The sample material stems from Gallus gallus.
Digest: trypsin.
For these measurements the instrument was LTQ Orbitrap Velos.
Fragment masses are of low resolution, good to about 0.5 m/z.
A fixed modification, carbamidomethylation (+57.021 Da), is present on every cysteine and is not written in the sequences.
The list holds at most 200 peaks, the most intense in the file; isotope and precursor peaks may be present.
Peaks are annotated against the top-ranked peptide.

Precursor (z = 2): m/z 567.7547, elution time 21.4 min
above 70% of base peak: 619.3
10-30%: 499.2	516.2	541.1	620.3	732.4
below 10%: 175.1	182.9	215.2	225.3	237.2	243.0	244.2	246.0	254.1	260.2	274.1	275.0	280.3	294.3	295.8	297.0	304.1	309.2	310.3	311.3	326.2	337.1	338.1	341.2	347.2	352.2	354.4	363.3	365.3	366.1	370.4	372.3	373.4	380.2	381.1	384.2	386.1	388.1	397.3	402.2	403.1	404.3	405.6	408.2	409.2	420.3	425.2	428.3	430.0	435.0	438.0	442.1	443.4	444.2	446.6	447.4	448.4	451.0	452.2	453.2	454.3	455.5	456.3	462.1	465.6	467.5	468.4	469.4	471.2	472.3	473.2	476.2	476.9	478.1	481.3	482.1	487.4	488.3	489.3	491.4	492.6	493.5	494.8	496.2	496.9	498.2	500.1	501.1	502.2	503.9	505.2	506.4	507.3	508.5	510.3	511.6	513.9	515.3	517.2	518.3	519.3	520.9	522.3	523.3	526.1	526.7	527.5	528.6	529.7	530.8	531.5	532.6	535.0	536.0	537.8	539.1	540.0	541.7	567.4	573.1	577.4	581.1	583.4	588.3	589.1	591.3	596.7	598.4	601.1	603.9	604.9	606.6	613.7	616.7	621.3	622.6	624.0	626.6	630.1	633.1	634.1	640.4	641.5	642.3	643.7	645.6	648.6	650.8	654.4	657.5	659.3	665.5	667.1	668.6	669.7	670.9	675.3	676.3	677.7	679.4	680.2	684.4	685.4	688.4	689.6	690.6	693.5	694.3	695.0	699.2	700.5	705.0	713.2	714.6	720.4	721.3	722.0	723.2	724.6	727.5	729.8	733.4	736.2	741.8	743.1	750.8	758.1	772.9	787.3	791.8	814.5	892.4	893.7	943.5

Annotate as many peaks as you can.
304.1 -> y2, 522.3 -> y4, 619.3 -> y5, 732.4 -> y6, 892.4 -> y7, 532.6 -> y9^2+, 243.0 -> b3, 403.1 -> b4, 516.2 -> b5, 498.2 -> b5-18, 499.2 -> b5-17, 488.3 -> a5, 404.3 -> b4 13C, 500.1 -> b5-17 13C, 517.2 -> b5 13C, 523.3 -> y4 13C, 620.3 -> y5 13C, 733.4 -> y6 13C

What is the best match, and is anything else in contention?
AGNCLPAM[+15.9949]ER
ID confidence: very high

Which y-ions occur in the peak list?
y2, y4, y5, y6, y7 and y9.

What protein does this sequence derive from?
Mucin-6 (MUC6, F1NBL0), residues 519 to 528 (other genes whose proteins hold it: 2).

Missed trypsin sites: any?
Missed cleavages: none.

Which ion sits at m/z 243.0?
The ion b3 gives the peak at m/z 243.0; it corresponds to the first 3 residues (AGN), charge 1+.